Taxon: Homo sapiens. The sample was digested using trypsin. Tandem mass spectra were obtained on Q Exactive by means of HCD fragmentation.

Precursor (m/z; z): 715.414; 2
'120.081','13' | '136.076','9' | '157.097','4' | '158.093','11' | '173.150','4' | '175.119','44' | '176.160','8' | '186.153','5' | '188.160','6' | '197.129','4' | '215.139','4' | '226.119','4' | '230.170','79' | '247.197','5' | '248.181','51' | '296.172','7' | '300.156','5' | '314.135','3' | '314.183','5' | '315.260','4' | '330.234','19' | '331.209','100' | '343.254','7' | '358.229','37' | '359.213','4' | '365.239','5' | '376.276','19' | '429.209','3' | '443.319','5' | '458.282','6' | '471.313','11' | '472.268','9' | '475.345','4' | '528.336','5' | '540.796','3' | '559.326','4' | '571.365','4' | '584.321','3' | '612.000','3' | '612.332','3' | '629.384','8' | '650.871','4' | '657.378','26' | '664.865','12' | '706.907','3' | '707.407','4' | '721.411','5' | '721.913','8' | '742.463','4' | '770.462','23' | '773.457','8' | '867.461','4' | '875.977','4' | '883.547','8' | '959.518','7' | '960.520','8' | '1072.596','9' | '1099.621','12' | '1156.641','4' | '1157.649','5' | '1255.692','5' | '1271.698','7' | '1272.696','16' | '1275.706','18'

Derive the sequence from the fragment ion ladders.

A neutral mass of 1428.813 Da follows from the precursor at m/z 715.414 with charge 2+.

y ladder as read from the C-terminus, with water plus a proton (19.018) as the base:
y1 175.119: +156.101 = R
y? 331.209: +156.090 = a gap that could be R, or G + V
y? 773.457: +442.248 = a gap (residues unknown)
y? 959.518: +186.061 = a gap that could be W, or A + D, or E + G
y? 1072.596: +113.078 = L/I
Final y -> MH+: 357.22 = Q with the terminal +229.16

The b ions, taken from the N-terminus, build up from a proton (1.007):
b1 358.229: +357.222 = Q with the terminal +229.16
b2 471.313: +113.084 = L/I
b3 528.336: +57.023 = G
b4 657.378: +129.042 = E
b5 770.462: +113.084 = L/I
b6 883.547: +113.085 = L/I
b8 1099.621: +216.074 = a gap that could be D + T, or E + S
b9 1156.641: +57.020 = G
Beyond the last b ion, up to the whole peptide (MH+, less water): 255.17 = a gap that could be R + V

The complement of y 175.119 lies 99.07 from b 1156.641: V

These steps get as far as (tmt)-QLGELL<216.074>GVR, leaving the gaps open. L stands for leucine or isoleucine, which have the same mass.

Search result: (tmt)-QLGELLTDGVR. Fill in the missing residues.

- TD: calculated 216.075, observed 216.074
The whole peptide comes to 1428.814 Da, against 1428.813 measured.

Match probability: 99%
Ions assigned:
ion	m/z
int GV	157.10
y1-NH3	158.09
y1	175.12
int LT-H2O	197.13
int LT	215.14
cleaved tag	230.17
int LGE	300.16
y3-NH3	314.18
a1	330.23
y3	331.21
b1	358.23
y4-NH3	429.21
a2	443.32
b2	471.31
b3	528.34
a4	629.38
b4	657.38
parent-NH3^2	706.91
parent-NH3^2+i	707.41
a5	742.46
b5	770.46
y7	773.46
b6	883.55
y9	959.52
y9+i	960.52
y10	1072.60
b8	1099.62
b9	1156.64
b9+i	1157.65